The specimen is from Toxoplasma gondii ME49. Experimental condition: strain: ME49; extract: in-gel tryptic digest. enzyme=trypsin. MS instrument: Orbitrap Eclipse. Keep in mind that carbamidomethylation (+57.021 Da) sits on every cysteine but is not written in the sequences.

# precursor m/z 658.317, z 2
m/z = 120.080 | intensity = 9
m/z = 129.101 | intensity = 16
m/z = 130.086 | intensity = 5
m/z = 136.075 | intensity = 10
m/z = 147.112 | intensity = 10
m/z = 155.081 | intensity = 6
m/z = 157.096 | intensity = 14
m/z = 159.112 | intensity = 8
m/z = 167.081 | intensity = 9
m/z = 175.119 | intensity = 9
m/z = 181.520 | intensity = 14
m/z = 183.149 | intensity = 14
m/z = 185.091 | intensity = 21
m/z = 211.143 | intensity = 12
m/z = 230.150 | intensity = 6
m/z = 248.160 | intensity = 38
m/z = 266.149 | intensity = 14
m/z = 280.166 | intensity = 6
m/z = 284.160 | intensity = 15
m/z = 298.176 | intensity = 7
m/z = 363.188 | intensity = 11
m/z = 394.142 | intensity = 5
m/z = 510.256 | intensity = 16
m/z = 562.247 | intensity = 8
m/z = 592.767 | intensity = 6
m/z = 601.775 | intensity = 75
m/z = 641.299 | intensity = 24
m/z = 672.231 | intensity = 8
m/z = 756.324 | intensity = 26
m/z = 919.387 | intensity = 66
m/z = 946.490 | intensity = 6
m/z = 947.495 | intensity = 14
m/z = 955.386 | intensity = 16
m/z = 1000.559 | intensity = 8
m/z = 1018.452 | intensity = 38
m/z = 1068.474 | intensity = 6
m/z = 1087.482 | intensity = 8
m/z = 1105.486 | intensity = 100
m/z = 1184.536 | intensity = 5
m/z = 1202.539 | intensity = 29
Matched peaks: 147.112 is y1; 248.160 is y2; 363.188 is y3; 510.256 is y4; 641.299 is y5; 756.324 is y6; 919.387 is y7; 1018.452 is y8; 1105.486 is y9; 1202.539 is y10; 601.775 is y10^2+; 211.143 is b2; 298.176 is b3; 1068.474 is b9; 129.101 is y1-18; 130.086 is y1-17; 230.150 is y2-18; 1087.482 is y9-18; 1184.536 is y10-18; 592.767 is y10-18^2+; 280.166 is b3-18; 183.149 is a2; 157.096 is internal PS-28; 167.081 is internal PS-18; 185.091 is internal PS; 266.149 is internal PSV-18; 284.160 is internal PSV; 394.142 is internal DMF; 562.247 is internal PSVYD; 120.080 is imm. F; 136.075 is imm. Y
Proposed sequence: IPSVYDMFDTK
Posterior probability: 0.99
PTMs: none | Bonds covered: 10 of 10 | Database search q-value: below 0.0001 | Protein: Transmembrane protein (TGME49_299780, S8G1N9) | Location: 119-129 | Organism: Toxoplasma gondii | Neutral mass: 1314.619 Da